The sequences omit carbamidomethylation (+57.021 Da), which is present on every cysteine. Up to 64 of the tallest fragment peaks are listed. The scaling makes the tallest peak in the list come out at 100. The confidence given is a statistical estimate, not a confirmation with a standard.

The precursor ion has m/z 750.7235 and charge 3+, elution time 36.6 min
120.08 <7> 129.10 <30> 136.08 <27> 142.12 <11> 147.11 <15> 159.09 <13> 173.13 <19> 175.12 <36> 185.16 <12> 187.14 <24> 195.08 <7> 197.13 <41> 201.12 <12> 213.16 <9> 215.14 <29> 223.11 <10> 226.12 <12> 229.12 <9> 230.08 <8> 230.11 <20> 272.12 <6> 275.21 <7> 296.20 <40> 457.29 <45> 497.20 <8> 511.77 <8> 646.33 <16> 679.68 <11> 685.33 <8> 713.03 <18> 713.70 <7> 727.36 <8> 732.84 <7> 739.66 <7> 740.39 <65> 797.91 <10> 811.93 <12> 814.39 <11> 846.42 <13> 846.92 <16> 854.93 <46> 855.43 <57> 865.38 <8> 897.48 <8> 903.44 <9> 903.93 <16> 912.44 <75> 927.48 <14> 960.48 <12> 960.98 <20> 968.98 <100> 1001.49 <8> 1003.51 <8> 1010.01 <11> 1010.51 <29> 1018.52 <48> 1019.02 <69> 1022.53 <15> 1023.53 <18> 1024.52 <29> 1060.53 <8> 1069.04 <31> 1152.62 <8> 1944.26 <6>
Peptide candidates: {"ITVLDNDGNRKPISNGAFYR": "99%"}
Modifications: none
Mass error: -2.9 ppm
Explained intensity: 73%
Species: Escherichia coli
Marked peaks: {"F immonium": 120.08, "Y immonium": 136.08, "internal TV-CO": 173.13, "y1": 175.12, "internal VL-CO": 185.16, "a2": 187.14, "b2-H2O": 197.13, "internal TV": 201.12, "internal VL": 213.16, "b2": 215.14, "internal LD": 229.12, "internal DN": 230.08, "b3-H2O": 296.20, "y17+++": 646.33, "y19+++": 713.03, "y13++": 740.39, "y14++": 797.91, "y7": 814.39, "y15-NH3++": 846.42, "y15-NH3++ M+1": 846.92, "y15++": 854.93, "y15++ M+1": 855.43, "y16-H2O++": 903.44, "y16-NH3++": 903.93, "y16++": 912.44, "y8": 927.48, "y17-NH3++": 960.48, "y17-NH3++ M+1": 960.98, "y17++": 968.98, "y18-NH3++": 1010.01, "y18++": 1018.52, "y18++ M+1": 1019.02, "y9": 1024.52, "y19-NH3++": 1060.53, "y19++": 1069.04, "y10": 1152.62}

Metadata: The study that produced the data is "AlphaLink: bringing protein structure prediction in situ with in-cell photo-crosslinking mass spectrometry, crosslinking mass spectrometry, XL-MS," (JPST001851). The sample under study is from Escherichia coli. Protease for the digest: trypsin. The data come from Orbitrap Fusion Lumos.